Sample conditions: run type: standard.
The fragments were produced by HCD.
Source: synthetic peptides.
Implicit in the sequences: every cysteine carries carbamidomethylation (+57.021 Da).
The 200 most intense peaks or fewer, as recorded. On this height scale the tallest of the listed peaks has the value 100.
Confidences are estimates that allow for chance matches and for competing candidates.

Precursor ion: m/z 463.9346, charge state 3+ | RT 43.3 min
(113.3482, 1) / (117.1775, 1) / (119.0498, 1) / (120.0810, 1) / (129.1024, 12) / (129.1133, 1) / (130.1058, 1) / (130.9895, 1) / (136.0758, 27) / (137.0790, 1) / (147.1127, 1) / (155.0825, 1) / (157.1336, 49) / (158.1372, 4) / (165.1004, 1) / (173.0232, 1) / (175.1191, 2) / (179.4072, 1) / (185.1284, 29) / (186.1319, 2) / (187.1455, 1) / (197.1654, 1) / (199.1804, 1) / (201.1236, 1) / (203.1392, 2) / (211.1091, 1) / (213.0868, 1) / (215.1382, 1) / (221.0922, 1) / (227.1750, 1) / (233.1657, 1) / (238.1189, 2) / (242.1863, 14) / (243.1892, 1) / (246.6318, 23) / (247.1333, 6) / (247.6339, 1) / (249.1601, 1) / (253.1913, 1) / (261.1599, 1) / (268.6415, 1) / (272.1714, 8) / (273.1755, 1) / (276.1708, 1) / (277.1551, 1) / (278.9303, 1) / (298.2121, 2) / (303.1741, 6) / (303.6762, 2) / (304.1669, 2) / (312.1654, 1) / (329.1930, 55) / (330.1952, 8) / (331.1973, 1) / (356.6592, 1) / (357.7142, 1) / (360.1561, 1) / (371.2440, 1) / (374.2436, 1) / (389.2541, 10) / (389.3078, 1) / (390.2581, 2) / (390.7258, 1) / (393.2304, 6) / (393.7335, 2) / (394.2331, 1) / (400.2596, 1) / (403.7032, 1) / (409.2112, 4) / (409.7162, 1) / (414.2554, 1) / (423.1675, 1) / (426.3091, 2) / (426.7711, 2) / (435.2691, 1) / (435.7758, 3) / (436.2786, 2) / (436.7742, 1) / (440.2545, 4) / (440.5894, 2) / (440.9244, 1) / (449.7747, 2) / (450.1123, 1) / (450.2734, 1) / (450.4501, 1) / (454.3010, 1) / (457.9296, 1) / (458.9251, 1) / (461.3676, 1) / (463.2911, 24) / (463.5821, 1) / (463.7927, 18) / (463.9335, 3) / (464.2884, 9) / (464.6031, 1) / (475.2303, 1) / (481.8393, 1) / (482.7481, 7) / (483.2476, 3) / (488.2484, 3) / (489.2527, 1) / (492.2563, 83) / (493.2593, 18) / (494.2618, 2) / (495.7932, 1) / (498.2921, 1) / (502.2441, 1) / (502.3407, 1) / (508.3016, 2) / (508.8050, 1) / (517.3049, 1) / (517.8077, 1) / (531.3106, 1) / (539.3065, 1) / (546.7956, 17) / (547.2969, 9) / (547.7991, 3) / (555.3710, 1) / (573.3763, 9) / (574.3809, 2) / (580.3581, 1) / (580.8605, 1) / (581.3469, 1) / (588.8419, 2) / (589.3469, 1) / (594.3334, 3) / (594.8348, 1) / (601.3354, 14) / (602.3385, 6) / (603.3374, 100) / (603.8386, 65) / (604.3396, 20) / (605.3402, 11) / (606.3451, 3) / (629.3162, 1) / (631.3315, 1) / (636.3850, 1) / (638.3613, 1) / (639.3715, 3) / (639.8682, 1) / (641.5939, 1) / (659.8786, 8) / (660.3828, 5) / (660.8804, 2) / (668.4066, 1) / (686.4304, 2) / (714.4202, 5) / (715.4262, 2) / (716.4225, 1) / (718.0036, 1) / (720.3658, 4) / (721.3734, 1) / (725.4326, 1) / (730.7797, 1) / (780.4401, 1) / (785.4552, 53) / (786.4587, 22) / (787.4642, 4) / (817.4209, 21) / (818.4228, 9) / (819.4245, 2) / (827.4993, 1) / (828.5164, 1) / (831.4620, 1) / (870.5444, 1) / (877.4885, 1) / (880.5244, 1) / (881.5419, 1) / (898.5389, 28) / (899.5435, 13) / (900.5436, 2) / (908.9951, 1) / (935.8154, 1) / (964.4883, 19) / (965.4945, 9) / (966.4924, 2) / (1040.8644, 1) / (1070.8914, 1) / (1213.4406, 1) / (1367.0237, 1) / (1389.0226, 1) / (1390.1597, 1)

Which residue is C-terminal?
R, that is, arginine.

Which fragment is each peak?
603.34 [y10++]; 492.26 [y4]; 603.84 [y10++ isotope]; 329.19 [y3]; 785.46 [b7]; 157.13 [a2]; 185.13 [b2]; 898.54 [b8]; 136.08 [immonium Y]; 246.63 [y4++]; 786.46 [b7 isotope]; 817.42 [y7]; 604.34 [y10++ 2nd isotope]; 964.49 [y8]; 493.26 [y4 isotope]; 546.80 [y9++]; 242.19 [int LK]; 899.54 [b8 isotope]; 389.25 [int LKF]; 547.30 [y9++ isotope]; 965.49 [y8 isotope]; 818.42 [y7 isotope]; 573.38 [b5]; 659.88 [y11++]; 272.17 [y2]; 330.20 [y3 isotope]; 482.75 [y8++]; 247.13 [y4++ isotope]; 393.23 [b7++]; 303.17 [y5++]; 660.38 [y11++ isotope]; 720.37 [y6]; 787.46 [b7 2nd isotope]; 409.21 [y7++]; 158.14 [a2 isotope]; 440.25 [y11+++]; 594.33 [y10-H2O++]; 547.80 [y9++ 2nd isotope]; 483.25 [y8++ isotope]; 463.93 [precursor+++]; 488.25 [int KFPD]; 900.54 [b8 2nd isotope]; 426.31 [b4]; 393.73 [b7++ isotope]; 574.38 [b5 isotope]; 440.59 [y11+++ isotope]; 298.21 [b3]; 186.13 [b2 isotope]; 966.49 [y8 2nd isotope]; 175.12 [y1]; 238.12 [y4-NH3++]; 449.77 [b8++]; 494.26 [y4 2nd isotope]; 660.88 [y11++ 2nd isotope]; 303.68 [y5++ isotope]; 390.26 [int LKF isotope]; 819.42 [y7 2nd isotope]; 243.19 [int LK isotope]; 137.08 [immonium Y isotope]; 221.09 [int YG]; 594.83 [y10-H2O++ isotope]; 120.08 [immonium F]; 721.37 [y6 isotope]; 249.16 [int IY-CO]; 450.27 [b8++ isotope]; 276.17 [int KF]; 440.92 [y11+++ 2nd isotope]; 489.25 [int KFPD isotope]; 409.72 [y7++ isotope]; 555.37 [b5-H2O]; 457.93 [precursor-H2O+++]; 199.18 [int LL-CO]; 880.52 [b8-H2O]; 475.23 [y4-NH3]; 277.16 [int IY]; 870.54 [a8]; 360.16 [int FPD]; 273.18 [y2 isotope]; 129.11 [immonium R]; 165.10 [y3++]; 531.31 [b9++]; 312.17 [y3-NH3]; 394.23 [b7++ 2nd isotope]; 227.18 [int LL]; 213.09 [int PD]; 502.34 [int LLKF]; 247.63 [y4++ 2nd isotope]; 331.20 [y3 2nd isotope]; 155.08 [int GP]

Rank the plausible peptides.
1) ALLKFPDIYGPR	99%